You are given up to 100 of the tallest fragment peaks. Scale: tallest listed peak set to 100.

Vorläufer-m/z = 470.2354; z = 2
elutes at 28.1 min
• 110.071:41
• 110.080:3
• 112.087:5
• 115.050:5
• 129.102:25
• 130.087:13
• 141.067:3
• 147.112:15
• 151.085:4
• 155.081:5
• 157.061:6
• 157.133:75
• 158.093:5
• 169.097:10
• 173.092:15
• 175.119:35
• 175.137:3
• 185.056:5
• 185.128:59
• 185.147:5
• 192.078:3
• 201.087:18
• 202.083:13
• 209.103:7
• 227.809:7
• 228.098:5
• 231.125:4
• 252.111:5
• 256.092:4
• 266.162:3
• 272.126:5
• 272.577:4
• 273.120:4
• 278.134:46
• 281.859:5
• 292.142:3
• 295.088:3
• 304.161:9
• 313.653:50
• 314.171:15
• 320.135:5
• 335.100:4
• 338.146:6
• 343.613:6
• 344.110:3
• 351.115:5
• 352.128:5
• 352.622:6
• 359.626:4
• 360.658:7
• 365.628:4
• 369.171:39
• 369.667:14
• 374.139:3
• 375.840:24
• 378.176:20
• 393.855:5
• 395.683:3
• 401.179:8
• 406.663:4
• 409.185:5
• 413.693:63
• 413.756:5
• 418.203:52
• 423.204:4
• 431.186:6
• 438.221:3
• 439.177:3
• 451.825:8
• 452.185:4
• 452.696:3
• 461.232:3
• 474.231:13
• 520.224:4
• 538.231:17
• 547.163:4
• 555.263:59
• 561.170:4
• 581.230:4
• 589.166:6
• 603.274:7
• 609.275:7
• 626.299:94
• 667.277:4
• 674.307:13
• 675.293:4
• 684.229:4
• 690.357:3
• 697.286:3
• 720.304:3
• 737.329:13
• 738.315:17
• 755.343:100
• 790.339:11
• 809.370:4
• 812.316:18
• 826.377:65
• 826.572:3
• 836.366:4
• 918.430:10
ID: LAEAHNER
Est. probability: 0.99
Formula: C38H62N14O14
Mass error: -0.8 ppm
Matched intensity: 70%
Backbone bonds with an ion: 7 of 7
Protein: O-phosphoseryl-tRNA(Sec) selenium transferase (Sepsecs, Q6P6M7)
Stretches of unproven order: none
Identified fragments:
110.07	immonium H
112.09	immonium R-NH3
157.13	a2
158.09	y1-NH3
173.09	internal AE-CO
175.12	y1
185.13	b2
201.09	internal AE
209.10	internal AH
252.11	internal HN
272.13	internal AEA
278.13	y4++
304.16	y2
313.65	y5++
314.17	b3
320.14	internal EAH-H2O
338.15	internal EAH
369.17	y6-H2O++
378.18	y6++
401.18	y3-NH3
409.19	internal AEAH
413.69	y7++
418.20	y3
452.19	internal EAHN
461.23	precursor-H2O++
538.23	y4-NH3
555.26	y4
609.28	y5-NH3
626.30	y5
737.33	y6-H2O
738.32	y6-NH3
755.34	y6
826.38	y7

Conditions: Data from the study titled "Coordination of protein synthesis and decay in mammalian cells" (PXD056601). Sampled organism(s): Mus musculus. The protein sample was treated with trypsin for digestion. Acquisition details: instrument Orbitrap Exploris 480, fragmentation HCD.